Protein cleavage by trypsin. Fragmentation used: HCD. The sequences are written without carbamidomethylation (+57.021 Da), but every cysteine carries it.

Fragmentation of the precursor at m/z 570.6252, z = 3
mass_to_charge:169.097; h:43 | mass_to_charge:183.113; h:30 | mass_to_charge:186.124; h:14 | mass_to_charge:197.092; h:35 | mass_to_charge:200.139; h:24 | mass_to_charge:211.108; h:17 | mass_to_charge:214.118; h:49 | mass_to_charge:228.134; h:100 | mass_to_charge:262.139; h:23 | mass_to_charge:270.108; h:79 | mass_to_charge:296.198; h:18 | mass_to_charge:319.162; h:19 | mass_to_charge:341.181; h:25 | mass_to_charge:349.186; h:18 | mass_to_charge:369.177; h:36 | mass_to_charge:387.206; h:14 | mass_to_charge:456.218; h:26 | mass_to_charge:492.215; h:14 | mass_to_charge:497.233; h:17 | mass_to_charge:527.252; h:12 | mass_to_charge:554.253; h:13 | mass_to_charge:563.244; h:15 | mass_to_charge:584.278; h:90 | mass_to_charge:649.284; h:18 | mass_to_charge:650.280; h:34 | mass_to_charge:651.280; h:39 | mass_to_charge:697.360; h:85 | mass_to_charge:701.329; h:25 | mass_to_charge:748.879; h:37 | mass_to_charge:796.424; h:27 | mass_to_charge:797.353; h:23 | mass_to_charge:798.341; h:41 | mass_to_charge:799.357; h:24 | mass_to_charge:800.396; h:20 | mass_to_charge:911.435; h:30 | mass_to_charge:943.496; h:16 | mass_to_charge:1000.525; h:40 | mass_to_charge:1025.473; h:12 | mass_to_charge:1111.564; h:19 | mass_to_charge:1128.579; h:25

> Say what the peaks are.
228.134: int VQ | 584.278: y6 | 697.360: y7 | 270.108: int PGD | 214.118: b2 | 1000.525: y10 | 748.879: y15 2+ | 369.177: int PGDV | 197.092: b2-NH3 | 796.424: y8 | 456.218: y4 | 1128.579: y11 | 200.139: int VQ-CO | 262.139: y2 | 1111.564: y11-NH3 | 319.162: y3 | 349.186: y7 2+ | 497.233: int PGDVQ | 943.496: y9 | 186.124: a2 | 554.253: int PGDVQG | 527.252: y5

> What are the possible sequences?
{"VNPGDVQGFVIGAHGDK": 0.99}